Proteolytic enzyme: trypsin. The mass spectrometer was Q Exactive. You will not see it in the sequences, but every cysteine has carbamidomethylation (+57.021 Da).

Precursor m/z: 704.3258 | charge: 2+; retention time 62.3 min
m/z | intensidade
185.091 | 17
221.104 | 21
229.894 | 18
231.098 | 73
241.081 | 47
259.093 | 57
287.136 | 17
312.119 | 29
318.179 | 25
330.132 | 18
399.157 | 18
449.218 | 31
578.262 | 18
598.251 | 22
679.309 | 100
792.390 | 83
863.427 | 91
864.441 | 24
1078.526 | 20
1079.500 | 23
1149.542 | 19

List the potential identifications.
EEASQALTEMNGK
ID confidence: 0.99

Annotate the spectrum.
* 231.098 = a2
* 241.081 = b2-H2O
* 259.093 = b2
* 287.136 = int ASQ
* 312.119 = b3-H2O
* 318.179 = y3
* 330.132 = b3
* 399.157 = b4-H2O
* 449.218 = y4
* 578.262 = y5
* 598.251 = b6-H2O
* 679.309 = y6
* 792.390 = y7
* 863.427 = y8
* 1078.526 = y10
* 1149.542 = y11

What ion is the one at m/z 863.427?
For m/z 863.427, the assignment is y8: the last 8 residues (ALTEMNGK), charge 1+.

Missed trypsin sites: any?
None present.